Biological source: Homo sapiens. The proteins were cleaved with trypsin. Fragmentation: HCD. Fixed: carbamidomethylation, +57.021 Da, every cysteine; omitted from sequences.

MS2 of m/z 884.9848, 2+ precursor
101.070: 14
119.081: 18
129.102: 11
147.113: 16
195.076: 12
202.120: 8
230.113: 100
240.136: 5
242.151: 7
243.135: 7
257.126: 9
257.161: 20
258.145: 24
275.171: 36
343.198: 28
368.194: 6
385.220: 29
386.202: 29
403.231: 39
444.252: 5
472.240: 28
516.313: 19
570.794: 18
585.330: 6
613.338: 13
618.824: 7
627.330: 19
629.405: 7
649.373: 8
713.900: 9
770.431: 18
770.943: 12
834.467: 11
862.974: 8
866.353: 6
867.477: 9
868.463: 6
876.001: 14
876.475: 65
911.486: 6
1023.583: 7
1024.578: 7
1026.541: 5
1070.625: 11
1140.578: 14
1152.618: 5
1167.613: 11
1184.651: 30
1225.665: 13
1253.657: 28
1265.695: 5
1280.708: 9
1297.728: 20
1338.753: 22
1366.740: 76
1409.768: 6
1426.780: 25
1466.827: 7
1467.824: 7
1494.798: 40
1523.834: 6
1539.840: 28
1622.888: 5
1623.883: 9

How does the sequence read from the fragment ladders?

The precursor has m/z 884.9848 and charge 2+, which gives a neutral mass of 1767.955 Da.

From a start of water plus a proton (19.018), the y ions read from the C-terminal end:
y1 147.113: +128.095 = K
y2 275.171: +128.058 = Q
y3 403.231: +128.060 = Q
y4 516.313: +113.082 = L/I
y5 629.405: +113.092 = L/I
y? 1070.625: +441.220 = an unresolved gap
y? 1184.651: +114.026 = N
y? 1297.728: +113.077 = L/I
y? 1426.780: +129.052 = E
Going from the last y ion to the whole peptide (MH+): 342.18 = a gap that may be R + W (this step gives no order)

b series from the N-terminal end, starting value H+ (1.007):
b2 230.113: +229.106 = a gap that may be Q + T (this step gives no order)
b3 343.198: +113.085 = L/I
b4 472.240: +129.042 = E
b5 585.330: +113.090 = L/I
b? 1026.541: +441.211 = an unresolved gap
b? 1140.578: +114.037 = N
b? 1253.657: +113.079 = L/I
b? 1366.740: +113.083 = L/I
b? 1494.798: +128.058 = Q
From the last b ion to the whole peptide (MH+ - H2O): 256.15 = a gap that may be K + Q (this step gives no order)

Between the cleavages of b 1026.541 and y 1070.625, by the precursor mass: 327.20 = an unresolved gap

Partial sequence: {229.106}LELN{327.20}NLLQQK. Leu and Ile weigh the same, so both are written L.

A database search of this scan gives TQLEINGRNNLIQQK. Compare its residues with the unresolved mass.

- TQ: calculated 229.106, observed 229.106
- GRN: calculated 327.166, observed 327.20
Peptide mass: 1767.959 Da (calculated).

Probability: 99%
Peak identities:
230.113 b2+
1366.740 b12+
876.475 prec-NH3++
1494.798 b13+
403.231 y3+
275.171 y2+
1184.651 y10+
385.220 y3-H2O+
386.202 y3-NH3+
1253.657 b11+
472.240 b4+
343.198 b3+
1539.840 y13+
1426.780 y12+
258.145 y2-NH3+
1338.753 a12+
1297.728 y11+
257.161 y2-H2O+
627.330 b11++
516.313 y4+
770.431 y13++
570.794 b10++
147.113 y1+
1140.578 b10+
101.070 imm(Q)
1225.665 a11+
834.467 y14++
1167.613 y10-NH3+
129.102 y1-H2O+
1070.625 y9+
1280.708 y11-NH3+
257.126 QQ internal
1623.883 b14+ iso1
713.900 y12++
202.120 a2+
649.373 y11++
618.824 b11-NH3++
242.151 QL internal
243.135 LE internal
629.405 y5+
585.330 b5+
1409.768 y12-NH3+
1026.541 b9+
1622.888 b14+